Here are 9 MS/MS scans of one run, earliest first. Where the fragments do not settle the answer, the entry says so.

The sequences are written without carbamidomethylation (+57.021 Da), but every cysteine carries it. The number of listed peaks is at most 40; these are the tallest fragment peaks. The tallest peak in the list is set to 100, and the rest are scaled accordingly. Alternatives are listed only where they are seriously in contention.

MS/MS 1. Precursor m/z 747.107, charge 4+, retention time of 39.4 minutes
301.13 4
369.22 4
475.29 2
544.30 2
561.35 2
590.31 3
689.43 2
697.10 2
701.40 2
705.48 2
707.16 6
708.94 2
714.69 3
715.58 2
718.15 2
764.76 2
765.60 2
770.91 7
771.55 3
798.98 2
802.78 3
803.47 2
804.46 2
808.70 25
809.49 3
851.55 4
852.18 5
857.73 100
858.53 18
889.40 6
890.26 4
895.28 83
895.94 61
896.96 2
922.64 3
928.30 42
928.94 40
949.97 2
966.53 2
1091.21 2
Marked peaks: b3 = 301.13, b5 = 561.35, y6 = 590.31, y13++ = 707.16, y14++ = 771.55, y22+++ = 808.70, y23+++ = 857.73, y24+++ = 895.28, y25+++ = 928.30
Sequence: SNVLFIEGPKENNENHTEQNVDEGAAK via the M+2 peak
Assignment confidence: probable, 95%

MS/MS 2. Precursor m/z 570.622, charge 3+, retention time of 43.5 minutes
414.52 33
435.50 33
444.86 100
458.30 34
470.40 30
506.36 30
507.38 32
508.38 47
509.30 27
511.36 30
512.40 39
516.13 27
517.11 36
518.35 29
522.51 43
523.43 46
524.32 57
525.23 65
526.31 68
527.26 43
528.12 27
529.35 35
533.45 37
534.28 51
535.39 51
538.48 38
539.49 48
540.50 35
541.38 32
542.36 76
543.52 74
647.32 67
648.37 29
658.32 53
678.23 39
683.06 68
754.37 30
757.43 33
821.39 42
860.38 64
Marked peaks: b9++ = 458.30, y9++ = 526.31, y5 = 647.32, y5 M+1 = 648.37, b6 = 658.32, b7 = 757.43
Sequence: KDDSLVVASFSEQQR via the M+1 peak
Assignment confidence: outside chance, 30%
Also possible: another sequence or form [favoured, 70%]

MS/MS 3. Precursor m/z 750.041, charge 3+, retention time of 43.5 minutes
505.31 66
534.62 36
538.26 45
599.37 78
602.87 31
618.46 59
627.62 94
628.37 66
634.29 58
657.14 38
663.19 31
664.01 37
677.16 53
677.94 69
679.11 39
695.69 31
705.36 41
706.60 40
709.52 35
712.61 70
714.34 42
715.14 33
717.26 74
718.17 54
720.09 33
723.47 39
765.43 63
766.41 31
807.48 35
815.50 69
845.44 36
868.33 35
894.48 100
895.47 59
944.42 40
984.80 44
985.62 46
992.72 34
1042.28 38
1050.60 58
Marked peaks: y5 = 505.31, b10++ = 599.37, y6 = 618.46, b5 = 634.29, y7 = 765.43, y7 M+1 = 766.41, y15++ = 807.48, b14++ = 815.50, b7 = 868.33, y8 = 894.48, y8 M+1 = 895.47, y10 = 1050.60
Sequence: YDAQRPHAEEGVEFLGTTVK via the M+1 peak
Assignment confidence: secure, 99%

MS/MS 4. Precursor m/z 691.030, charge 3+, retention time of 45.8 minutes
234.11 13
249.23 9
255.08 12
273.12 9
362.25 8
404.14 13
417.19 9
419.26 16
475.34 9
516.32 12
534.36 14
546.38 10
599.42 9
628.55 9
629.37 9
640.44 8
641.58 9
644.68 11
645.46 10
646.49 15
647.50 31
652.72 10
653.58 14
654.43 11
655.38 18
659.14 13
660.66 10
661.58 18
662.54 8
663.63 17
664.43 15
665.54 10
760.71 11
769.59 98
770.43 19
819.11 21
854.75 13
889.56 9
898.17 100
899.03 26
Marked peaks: a2 = 249.23, y3 = 362.25, b4-H2O = 417.19, y4 = 475.34, b5-H2O = 516.32, b5 = 534.36, y5 = 546.38, y13++ = 769.59, y14++ = 819.11, y15++ = 854.75, y16++ = 898.17
Sequence: [Delta:H(2)C(2)]-IHSAVPLLCDQQHAINTK
Assignment confidence: uncertain, 40%
Also possible: another sequence or form [uncertain, 60%]

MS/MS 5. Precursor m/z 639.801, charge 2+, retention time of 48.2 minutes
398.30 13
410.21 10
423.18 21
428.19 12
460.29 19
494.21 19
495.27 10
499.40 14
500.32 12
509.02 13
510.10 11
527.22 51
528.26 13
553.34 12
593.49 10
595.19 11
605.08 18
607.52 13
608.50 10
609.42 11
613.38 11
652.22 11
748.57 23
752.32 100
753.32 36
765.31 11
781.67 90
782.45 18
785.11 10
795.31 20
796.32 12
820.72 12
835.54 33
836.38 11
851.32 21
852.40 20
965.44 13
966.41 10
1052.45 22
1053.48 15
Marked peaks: b4-H2O = 410.21, y3 = 423.18, b4 = 428.19, y4 = 494.21, b5 = 527.22, b5 M+1 = 528.26, y6 = 752.32, y6 M+1 = 753.32, y7 = 851.32, y8 = 965.44, y8 M+1 = 966.41, y9 = 1052.45, y9 M+1 = 1053.48
Sequence: [Delta:H(2)C(2)]-EASNVEEAFTR
Assignment confidence: probable, 85%
Also possible: another sequence or form [outside chance, 15%]

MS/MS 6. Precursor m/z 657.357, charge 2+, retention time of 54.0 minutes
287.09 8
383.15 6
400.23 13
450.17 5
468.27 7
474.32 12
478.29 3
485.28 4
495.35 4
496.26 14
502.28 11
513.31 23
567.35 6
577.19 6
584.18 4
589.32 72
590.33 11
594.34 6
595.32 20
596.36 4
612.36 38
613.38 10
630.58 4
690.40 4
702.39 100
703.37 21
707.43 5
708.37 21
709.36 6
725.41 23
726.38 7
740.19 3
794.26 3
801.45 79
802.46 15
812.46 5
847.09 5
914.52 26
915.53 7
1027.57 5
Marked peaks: b3 = 287.09, b4-NH3 = 383.15, b4 = 400.23, b5-H2O = 495.35, b5-NH3 = 496.26, y4 = 502.28, b5 = 513.31, y5 = 589.32, y5 M+1 = 590.33, b6-H2O = 594.34, b6-NH3 = 595.32, b6-NH3 M+1 = 596.36, b6 = 612.36, b6 M+1 = 613.38, y6 = 702.39, y6 M+1 = 703.37, b7-H2O = 707.43, b7-NH3 = 708.37, b7-NH3 M+1 = 709.36, b7 = 725.41, b7 M+1 = 726.38, y7 = 801.45, y7 M+1 = 802.46, b8 = 812.46, y8 = 914.52, y8 M+1 = 915.53, y9 = 1027.57
Sequence: NGDLLVLSPT[Formyl]TR
Assignment confidence: uncertain, 45%
Also possible: NGDLLVLSPTT[Formyl]R [uncertain, 45%]; another sequence or form [outside chance, 10%]
The peaks do not settle the modification site.

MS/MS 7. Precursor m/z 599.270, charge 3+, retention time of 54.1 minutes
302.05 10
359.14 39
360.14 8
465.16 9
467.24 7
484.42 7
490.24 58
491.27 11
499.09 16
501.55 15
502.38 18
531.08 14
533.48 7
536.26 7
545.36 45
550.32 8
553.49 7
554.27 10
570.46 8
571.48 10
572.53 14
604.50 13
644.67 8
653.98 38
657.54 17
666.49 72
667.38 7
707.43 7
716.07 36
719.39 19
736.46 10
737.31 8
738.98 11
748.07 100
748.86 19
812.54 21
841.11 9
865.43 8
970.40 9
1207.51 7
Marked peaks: b3 = 302.05, y3 = 359.14, y3 M+1 = 360.14, b4 = 465.16, y4 = 490.24, y4 M+1 = 491.27, y12+++ = 499.09, y8++ = 501.55, b9++ = 531.08, y9++ = 545.36, b10++ = 604.50, b11++ = 653.98, y11-H2O++ = 657.54, y11++ = 666.49, b6 = 707.43, b12++ or y6-NH3 = 719.39, y6 = 736.46, y12-H2O++ = 738.98, y12++ = 748.07, y13++ = 812.54, y14++ = 841.11, y7 = 865.43, b10 = 1207.51
Sequence: N[Deamidated]GEYELSHEFVMPSR
Assignment confidence: probable, 95%

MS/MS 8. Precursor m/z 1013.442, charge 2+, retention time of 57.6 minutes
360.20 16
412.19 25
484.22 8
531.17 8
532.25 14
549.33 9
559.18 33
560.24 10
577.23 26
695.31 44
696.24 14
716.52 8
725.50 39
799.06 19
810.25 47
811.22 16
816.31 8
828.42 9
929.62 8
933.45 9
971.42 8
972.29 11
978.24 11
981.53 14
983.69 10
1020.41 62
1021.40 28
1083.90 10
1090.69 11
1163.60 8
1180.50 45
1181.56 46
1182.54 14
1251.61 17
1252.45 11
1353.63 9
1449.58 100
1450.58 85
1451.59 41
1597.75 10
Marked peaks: y4 = 360.20, b3-H2O = 412.19, y6 = 532.25, a4 = 549.33, b4-H2O = 559.18, b4 = 577.23, y7 = 695.31, y7 M+1 = 696.24, y14-H2O++ = 716.52, y14++ = 725.50, y15++ = 799.06, y8 = 810.25, y8 M+1 = 811.22, b7-H2O = 828.42, y10 = 1020.41, y10 M+1 = 1021.40, y11-NH3 = 1163.60, y11 = 1180.50, y12 = 1251.61, y12 M+1 = 1252.45, y14 = 1449.58, y14 M+1 = 1450.58
Sequence: [Acetyl]-WSNFPTACPIDYGDAGGR
Assignment confidence: favoured, 75%
Also possible: another sequence or form [outside chance, 25%]

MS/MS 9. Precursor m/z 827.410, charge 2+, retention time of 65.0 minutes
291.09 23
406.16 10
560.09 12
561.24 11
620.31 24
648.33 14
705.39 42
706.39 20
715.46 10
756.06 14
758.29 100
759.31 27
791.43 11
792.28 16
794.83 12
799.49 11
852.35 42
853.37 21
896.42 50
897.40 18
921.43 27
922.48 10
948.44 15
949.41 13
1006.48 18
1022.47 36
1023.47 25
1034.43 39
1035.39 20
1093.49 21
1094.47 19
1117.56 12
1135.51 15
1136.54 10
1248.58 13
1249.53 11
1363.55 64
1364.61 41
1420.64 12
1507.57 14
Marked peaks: b5 = 560.09, y5 = 561.24, y6 = 648.33, y7 = 705.39, y7 M+1 = 706.39, y15++ = 791.43, y8 = 852.35, y8 M+1 = 853.37, b9 = 948.44, y10 = 1022.47, y10 M+1 = 1023.47, y11 = 1093.49, a12 = 1135.51
Sequence: AEMDIAGLFGSASEVR via the M+1 peak
Assignment confidence: probable, 90%

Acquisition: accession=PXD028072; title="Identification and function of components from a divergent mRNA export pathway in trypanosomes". The sample is from Trypanosoma cruzi Dm28c. Experimental condition: strain: Dm28c; treatment: pull-down bait TcSub2. The protease used was trypsin. MS instrument: LTQ Orbitrap XL ETD. The fragment scans are low resolution (about ±0.5 m/z).